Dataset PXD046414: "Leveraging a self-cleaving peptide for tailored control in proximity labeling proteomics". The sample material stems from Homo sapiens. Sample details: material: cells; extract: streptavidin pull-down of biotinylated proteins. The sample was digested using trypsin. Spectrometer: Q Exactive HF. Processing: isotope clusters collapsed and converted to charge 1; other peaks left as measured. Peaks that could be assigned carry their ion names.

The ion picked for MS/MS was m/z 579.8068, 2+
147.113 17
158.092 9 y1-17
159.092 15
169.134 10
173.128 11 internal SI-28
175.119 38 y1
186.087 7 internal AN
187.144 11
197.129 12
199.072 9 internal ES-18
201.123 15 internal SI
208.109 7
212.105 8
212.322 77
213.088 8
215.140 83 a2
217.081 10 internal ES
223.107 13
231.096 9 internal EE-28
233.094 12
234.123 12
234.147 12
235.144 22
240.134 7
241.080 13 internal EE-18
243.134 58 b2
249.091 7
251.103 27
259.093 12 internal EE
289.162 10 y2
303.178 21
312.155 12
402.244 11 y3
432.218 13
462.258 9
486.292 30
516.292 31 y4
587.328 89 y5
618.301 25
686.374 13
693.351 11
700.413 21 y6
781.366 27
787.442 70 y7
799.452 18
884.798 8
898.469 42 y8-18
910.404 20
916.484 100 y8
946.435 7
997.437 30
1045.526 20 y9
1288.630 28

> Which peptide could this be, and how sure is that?
LEESIANLNR, probability 99%